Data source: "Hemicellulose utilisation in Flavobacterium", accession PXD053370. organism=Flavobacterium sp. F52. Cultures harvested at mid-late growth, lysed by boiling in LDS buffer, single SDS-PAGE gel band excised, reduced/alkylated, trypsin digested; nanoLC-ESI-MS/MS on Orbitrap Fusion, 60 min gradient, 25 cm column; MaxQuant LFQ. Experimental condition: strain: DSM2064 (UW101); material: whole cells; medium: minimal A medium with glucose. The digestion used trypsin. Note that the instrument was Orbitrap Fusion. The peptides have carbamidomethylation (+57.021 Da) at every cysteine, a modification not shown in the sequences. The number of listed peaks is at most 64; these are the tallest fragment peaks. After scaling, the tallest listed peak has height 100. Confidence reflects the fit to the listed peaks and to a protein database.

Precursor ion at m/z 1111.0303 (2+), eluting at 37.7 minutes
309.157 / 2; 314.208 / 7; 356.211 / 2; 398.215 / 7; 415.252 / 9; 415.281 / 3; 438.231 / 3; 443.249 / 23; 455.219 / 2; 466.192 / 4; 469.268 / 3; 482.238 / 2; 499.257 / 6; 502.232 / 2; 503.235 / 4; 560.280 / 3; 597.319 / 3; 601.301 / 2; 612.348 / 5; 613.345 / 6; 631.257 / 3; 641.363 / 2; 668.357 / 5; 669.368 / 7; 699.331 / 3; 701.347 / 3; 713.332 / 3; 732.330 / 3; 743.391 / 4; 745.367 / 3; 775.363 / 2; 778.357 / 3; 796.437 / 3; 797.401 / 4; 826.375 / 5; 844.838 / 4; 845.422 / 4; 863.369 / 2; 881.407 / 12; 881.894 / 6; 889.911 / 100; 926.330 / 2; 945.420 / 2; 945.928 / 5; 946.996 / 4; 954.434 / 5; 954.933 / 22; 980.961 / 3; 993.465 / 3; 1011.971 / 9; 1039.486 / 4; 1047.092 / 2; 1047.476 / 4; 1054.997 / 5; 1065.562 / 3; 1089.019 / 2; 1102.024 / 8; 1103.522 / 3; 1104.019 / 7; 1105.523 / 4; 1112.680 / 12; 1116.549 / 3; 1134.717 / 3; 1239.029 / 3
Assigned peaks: y3 398.215, y4 499.257, y5 612.348, y6 743.391, y9 1105.523, y16++ 889.911, y17++ 954.434, b3 314.208, b4 443.249, b6 597.319, b7 668.357, b8 797.401, b11 1116.549, b18++ 980.961, y4-NH3 482.238, y16-NH3++ 881.407, y17-H2O++ 945.420, y17-NH3++ 945.928, a4 415.252, p-H2O++ 1102.024, internal-PGAEF 502.232
Likeliest peptide: LSIEPGAEFTATCTMLTHNK [99%]
Mods: only the fixed ones
Theoretical neutral mass: 2220.0555 Da
Stretches of unproven order: L1-I3, P5-G6, F9-A11, T12-T14, N19-K20